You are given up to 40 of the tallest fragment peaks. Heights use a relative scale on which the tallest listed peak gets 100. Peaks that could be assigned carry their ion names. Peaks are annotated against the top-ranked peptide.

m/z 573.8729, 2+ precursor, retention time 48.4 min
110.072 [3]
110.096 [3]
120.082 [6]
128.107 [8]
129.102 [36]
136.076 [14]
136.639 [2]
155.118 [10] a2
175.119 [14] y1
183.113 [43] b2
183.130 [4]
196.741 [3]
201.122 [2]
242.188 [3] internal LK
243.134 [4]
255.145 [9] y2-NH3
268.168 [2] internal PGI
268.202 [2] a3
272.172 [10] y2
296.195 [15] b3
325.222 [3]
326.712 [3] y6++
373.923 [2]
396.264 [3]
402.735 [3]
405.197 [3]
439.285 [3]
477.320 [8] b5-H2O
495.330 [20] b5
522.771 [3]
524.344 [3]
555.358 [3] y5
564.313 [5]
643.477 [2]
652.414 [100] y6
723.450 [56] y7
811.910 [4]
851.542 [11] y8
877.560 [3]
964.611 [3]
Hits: {"[+26.0157]-VGLKAPGIIPR": "highly likely"}
Mods: an acetaldehyde adduct on the N-terminus | Calculated monoisotopic mass: 1145.7285 Da | Explained intensity: 71% | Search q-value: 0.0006 | Source protein: ATP synthase F(1) complex subunit alpha, mitochondrial (ATP5F1A, P25705) | Protein positions: 172-182

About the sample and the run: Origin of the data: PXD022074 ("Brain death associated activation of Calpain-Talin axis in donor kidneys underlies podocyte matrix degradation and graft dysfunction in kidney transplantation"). The biological material was derived from Homo sapiens. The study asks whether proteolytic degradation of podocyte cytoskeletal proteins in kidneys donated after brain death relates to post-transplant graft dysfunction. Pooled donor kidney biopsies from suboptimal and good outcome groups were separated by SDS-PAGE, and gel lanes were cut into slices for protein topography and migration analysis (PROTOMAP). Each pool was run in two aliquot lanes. The sample: run type: fraction series; material: kidney cortex biopsy, pooled; fraction: gel slice 13. For digestion, trypsin was used. MS/MS acquired on Q Exactive HF.